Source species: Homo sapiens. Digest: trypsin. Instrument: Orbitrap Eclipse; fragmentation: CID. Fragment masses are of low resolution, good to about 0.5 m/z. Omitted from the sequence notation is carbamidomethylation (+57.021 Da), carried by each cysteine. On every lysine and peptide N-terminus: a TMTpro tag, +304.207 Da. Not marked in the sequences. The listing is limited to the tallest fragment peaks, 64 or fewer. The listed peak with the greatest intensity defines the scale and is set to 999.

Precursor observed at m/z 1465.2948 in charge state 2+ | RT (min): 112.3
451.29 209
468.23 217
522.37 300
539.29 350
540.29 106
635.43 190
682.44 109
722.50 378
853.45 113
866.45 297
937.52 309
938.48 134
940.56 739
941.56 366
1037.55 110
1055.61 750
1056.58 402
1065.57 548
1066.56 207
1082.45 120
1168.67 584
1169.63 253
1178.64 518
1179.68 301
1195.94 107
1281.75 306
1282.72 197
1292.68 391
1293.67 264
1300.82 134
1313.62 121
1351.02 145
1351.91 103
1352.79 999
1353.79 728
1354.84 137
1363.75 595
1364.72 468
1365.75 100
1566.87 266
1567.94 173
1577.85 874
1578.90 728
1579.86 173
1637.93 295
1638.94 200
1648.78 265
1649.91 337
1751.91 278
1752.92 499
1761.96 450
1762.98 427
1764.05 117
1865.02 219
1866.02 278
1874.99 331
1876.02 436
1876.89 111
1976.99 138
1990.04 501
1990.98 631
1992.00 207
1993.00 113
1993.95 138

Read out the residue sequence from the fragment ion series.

The precursor m/z of 1465.2948 at charge 2+ translates to a neutral mass of 2928.575 Da.

The y ladder begins at 19.018 (water plus a proton) and is read from the C-terminus:
y1 451.29: +432.27 = K(+304.21)
y2 522.37: +71.08 = A
y3 635.43: +113.06 = L/I
y4 722.50: +87.07 = S
y5 853.45: +130.95 = M
y6 940.56: +87.11 = S
y7 1055.61: +115.05 = D
y8 1168.67: +113.06 = L/I
y9 1281.75: +113.08 = L/I
y10 1352.79: +71.04 = A
y12 1566.87: +214.08 = a gap that fits D + V, or L/I + T (order open)
y13 1637.93: +71.06 = A
y14 1751.91: +113.98 = N
y15 1865.02: +113.11 = L/I
From the final y ion to the whole peptide (MH+): 1064.56 = a stretch of undetermined residues

The b series is read from the N-terminus and starts from a proton (1.007):
b1 468.23: +467.22 = Y with the terminal +304.21
b2 539.29: +71.06 = A
b 866.45: +327.16 = a stretch of undetermined residues
b 937.52: +71.07 = A
b 1065.57: +128.05 = Q
b 1178.64: +113.07 = L/I
b 1292.68: +114.04 = N
b 1363.75: +71.07 = A
b 1577.85: +214.10 = a gap that fits D + V, or L/I + T (order open)
b 1648.78: +70.93 = A
b 1761.96: +113.18 = L/I
b 1874.99: +113.03 = L/I
b 1990.04: +115.05 = D

These steps get as far as YA[327.16 Da]AQLNA[214.10 Da]ALLDSMSLAK, leaving the gaps open. Any L could be I.

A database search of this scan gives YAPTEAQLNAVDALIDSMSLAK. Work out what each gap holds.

327.16 = PTE (calculated 327.143)
214.10 = VD (calculated 214.095)
Total: 2928.576 Da calculated, 2928.575 Da from the precursor.

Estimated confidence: secure
Peak identities:
  451.29 y1
  468.23 b1
  522.37 y2
  539.29 b2
  540.29 b2 13C
  635.43 y3
  722.50 y4
  853.45 y5
  866.45 b5
  937.52 b6
  938.48 b6 13C
  940.56 y6
  941.56 y6 13C
  1037.55 a7 or y7-H2O
  1055.61 y7
  1056.58 y7 13C
  1065.57 b7
  1066.56 b7 13C
  1168.67 y8
  1169.63 y8 13C
  1178.64 b8
  1179.68 b8 13C
  1281.75 y9
  1282.72 y9 13C
  1292.68 b9
  1293.67 b9 13C
  1352.79 y10
  1353.79 y10 13C
  1363.75 b10
  1364.72 b10 13C
  1566.87 y12
  1567.94 y12 13C
  1577.85 b12
  1578.90 b12 13C
  1637.93 y13
  1638.94 y13 13C
  1648.78 b13
  1649.91 b13 13C
  1751.91 y14
  1761.96 b14
  1762.98 b14 13C
  1865.02 y15
  1866.02 y15 13C
  1874.99 b15
  1876.02 b15 13C
  1990.04 b16
  1990.98 b16 13C